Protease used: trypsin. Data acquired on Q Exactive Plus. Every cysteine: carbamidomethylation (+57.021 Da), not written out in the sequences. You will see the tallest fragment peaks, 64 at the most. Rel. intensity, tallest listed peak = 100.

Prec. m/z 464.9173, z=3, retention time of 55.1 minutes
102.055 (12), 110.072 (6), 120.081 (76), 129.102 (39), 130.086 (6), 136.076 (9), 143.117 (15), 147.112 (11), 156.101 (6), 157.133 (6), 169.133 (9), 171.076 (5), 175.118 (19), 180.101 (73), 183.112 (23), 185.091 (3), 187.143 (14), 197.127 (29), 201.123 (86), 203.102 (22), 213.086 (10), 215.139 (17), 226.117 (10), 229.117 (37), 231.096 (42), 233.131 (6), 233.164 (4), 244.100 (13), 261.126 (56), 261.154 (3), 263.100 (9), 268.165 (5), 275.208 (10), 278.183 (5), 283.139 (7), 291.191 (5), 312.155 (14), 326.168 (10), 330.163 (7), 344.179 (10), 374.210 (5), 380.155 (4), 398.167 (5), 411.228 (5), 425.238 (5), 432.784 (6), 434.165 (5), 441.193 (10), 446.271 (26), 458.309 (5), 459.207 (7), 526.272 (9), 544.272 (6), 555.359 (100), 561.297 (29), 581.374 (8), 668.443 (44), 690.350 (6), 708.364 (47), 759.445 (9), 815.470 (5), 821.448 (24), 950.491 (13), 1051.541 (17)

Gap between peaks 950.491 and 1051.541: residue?
The separation is 101.050, consistent with threonine (T) at residue mass 101.048.

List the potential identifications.
LDITEIFDGNKK (0.99)

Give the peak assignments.
147.112 [y1]; 275.208 [y2]; 446.271 [y4]; 561.297 [y5]; 708.364 [y6]; 821.448 [y7]; 411.228 [y7^2+]; 950.491 [y8]; 1051.541 [y9]; 526.272 [y9^2+]; 229.117 [b2]; 129.102 [y1-H2O]; 130.086 [y1-NH3]; 544.272 [y5-NH3]; 690.350 [y6-H2O]; 425.238 [b4-H2O]; 201.123 [a2]; 312.155 [int(DIT-H2O)]; 326.168 [int(ITE-H2O)]; 330.163 [int(DIT)]; 344.179 [int(ITE)]; 434.165 [int(FDGN)]; 459.207 [int(DITE)]; 102.055 [immonium E]; 120.081 [immonium F]

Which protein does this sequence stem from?
Carbonic anhydrase (CA, Q945G8), residues 57 to 68 (not unique: other genes encoding it, 1).

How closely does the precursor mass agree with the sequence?
Theoretical m/z 464.9172; mass error +0.3 ppm.

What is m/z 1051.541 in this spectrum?
m/z 1051.541 is y9: the last 9 residues (TEIFDGNKK), charge 1+.